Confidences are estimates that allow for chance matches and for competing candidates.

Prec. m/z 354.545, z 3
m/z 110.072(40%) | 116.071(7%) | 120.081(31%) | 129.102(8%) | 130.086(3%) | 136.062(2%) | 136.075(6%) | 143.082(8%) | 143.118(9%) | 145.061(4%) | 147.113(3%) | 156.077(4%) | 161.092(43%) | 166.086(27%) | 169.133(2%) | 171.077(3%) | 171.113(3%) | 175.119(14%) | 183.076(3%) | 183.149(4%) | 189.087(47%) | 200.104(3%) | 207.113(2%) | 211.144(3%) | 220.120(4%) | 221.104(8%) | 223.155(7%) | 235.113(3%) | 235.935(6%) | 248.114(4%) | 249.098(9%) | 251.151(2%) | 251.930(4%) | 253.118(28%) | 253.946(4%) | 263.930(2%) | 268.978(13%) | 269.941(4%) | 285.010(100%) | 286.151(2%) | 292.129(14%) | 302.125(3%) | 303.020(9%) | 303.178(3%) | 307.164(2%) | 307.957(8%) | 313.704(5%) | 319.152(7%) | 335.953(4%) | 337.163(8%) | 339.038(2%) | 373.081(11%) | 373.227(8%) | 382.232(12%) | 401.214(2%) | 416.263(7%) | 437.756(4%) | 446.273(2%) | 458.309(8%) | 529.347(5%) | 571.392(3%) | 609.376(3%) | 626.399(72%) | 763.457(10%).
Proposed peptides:
1) VAQHPLLQR	99%
Molecular formula: C47H80N16O12 | Monoisotopic mass: 1060.6142 Da | Bonds covered: 7 of 8 | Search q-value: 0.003 | Neutral mass: 1060.613 Da | Order not fixed by the main ion series: V1-A2
Identified fragments: immonium H (110.072) | a2 (143.118) | b2 (171.113) | y1 (175.119) | y2-17 (286.151) | y2 (303.178) | y5(2+) (313.704) | internal AQH (337.163) | y6(2+) (382.232) | y3 (416.263) | y4 (529.347) | y5-17 (609.376) | y5 (626.399) | y6 (763.457)

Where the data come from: The enzyme used for digestion was trypsin. MS/MS on Q Exactive, fragmentation by HCD.